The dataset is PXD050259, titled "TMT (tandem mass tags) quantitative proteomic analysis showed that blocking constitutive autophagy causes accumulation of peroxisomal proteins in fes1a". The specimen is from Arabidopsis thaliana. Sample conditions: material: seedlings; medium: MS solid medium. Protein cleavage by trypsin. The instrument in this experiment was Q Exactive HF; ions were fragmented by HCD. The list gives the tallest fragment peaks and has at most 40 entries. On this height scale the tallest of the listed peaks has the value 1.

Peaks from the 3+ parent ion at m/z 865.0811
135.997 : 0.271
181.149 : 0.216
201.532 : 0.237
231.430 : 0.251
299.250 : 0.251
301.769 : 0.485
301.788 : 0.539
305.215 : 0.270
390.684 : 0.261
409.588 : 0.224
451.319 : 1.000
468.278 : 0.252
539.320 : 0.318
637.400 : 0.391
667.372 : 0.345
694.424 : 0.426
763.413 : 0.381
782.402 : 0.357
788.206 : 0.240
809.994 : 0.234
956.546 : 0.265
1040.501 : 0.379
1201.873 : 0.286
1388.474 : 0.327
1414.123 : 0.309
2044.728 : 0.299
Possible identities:
1. (tmtpro)-YAQDEEAADDQEETGWK(tmtpro) - very high
Modifications: a TMTpro tag on the N-terminus and a TMTpro tag on K17 | Molecular formula: C99[13C]14H167N23[15N]4O42 | Calculated monoisotopic mass: 2592.2113 Da | Error: +3.9 ppm | Intensity explained: 42% | Bond coverage: 8 of 16 | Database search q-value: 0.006 | Measured neutral mass: 2592.221 Da | Residues whose order the peaks leave open: A7-T14
Matched peaks: y1 at 451.319; y3 at 694.424; y2 at 637.400; b6 at 1040.501; b4 at 782.402; b3 at 667.372; b2 at 539.320; intact tag at 305.215; b1 at 468.278